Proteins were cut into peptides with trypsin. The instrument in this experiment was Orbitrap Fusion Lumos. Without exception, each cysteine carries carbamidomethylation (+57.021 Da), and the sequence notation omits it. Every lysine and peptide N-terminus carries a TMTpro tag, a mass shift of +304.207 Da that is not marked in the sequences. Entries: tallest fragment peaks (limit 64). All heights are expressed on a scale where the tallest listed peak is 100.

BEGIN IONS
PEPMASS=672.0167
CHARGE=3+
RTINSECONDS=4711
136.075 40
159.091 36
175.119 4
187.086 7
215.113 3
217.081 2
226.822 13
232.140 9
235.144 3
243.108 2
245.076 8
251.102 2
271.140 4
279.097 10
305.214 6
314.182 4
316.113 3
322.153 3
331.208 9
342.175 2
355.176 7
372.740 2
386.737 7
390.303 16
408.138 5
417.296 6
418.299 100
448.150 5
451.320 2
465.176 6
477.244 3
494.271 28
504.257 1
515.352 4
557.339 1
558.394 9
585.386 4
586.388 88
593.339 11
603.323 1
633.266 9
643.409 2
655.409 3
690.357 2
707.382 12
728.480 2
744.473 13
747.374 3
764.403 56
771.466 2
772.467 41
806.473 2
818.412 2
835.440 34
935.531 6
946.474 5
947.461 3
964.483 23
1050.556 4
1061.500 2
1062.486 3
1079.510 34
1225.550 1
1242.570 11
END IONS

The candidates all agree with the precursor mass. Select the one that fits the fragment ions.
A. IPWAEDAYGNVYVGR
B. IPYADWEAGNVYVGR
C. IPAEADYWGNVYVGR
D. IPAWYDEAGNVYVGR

D, which is IPAWYDEAGNVYVGR. Compare the matched b and y ions: 11 for A, 12 for B, 10 for C and 17 for D.

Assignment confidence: high
Peaks accounted for: y1 +R 175.119; y2 +G 232.140; y3 +V 331.208; y4 +Y 494.271; y5 +V 593.339; y6 +N 707.382; y7 +G 764.403; y8 +A 835.440; y9 +E 964.483; y10 +D 1079.510; y11 +Y 1242.570; b1 +I 418.299; b2 +P 515.352; b3 +A 586.388; b4 +W 772.467; b5 +Y 935.531; b6 +D 1050.556; y2-17 215.113; y3-17 314.182; y4-17 477.244; y6-17 690.357; y7-17 747.374; y8-17 818.412; y9-18 946.474; y9-17 947.461; y10-18 1061.500; y10-17 1062.486; y11-17 1225.550; a1 390.303; a3 558.394; a4 744.473; internal DE-28 217.081; internal AGN 243.108; internal DE 245.076; internal YD-28 251.102; internal GNV 271.140; internal YD 279.097; internal DEA 316.113; internal AGNV 342.175; internal PAW 355.176; internal YDE 408.138; internal WYD 465.176; internal PAWYD 633.266; immonium Y 136.075; immonium W 159.091; intact tag 305.214